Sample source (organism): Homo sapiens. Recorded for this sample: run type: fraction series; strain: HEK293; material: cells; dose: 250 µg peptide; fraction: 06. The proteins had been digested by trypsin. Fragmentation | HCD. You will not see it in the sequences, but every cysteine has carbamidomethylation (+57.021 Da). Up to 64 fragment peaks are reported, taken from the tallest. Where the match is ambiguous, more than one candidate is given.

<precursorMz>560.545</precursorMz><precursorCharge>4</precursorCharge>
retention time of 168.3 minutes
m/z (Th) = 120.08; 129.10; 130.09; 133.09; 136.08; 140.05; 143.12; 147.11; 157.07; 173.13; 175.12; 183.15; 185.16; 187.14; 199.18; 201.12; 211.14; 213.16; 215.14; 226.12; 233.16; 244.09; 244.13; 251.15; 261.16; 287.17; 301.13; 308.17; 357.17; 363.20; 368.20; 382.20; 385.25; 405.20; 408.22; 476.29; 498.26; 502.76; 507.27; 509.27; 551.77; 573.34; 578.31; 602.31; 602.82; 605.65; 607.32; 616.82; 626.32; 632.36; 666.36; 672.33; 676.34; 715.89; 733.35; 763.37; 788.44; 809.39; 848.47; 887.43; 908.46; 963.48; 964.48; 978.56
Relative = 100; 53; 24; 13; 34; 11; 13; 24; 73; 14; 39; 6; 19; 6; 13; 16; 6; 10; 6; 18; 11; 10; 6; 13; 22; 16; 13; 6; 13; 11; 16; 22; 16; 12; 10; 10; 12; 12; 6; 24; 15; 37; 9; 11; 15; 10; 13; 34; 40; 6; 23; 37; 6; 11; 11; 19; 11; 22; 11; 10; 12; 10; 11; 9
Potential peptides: {"(ac)-NLVEQHIQDIVVHYTFNK": "highly likely, 90%"}
Theoretical neutral mass: 2238.1433 Da; From protein: Dolichyl-diphosphooligosaccharide--protein glycosyltransferase subunit 1 (RPN1, P04843); Protein positions: 415-432; Organism: Homo sapiens; Measured neutral mass: 2238.151 Da; Residues the ladder does not order: N1-E4, I7-Q8, D9-I10
Identified fragments:
y1	147.11
y2	261.16
y3	408.22
y4	509.27
y5	672.33
y6	809.39
y6^2+	405.20
y7	908.46
b4	498.26
b5	626.32
b6	763.37
b6^2+	382.20
b8^2+	502.76
b10^2+	616.82
b11^2+	666.36
b12^2+	715.89
y1-18	129.10
y1-17	130.09
y2-17	244.13
b9-17^2+	551.77
internal-LV-28	185.16
internal-LV	213.16
internal-QD	244.09
internal-HI	251.15
internal-HY	301.13
internal-VEQ	357.17
internal-QHIQ	507.27
imm(F)	120.08
imm(Y)	136.08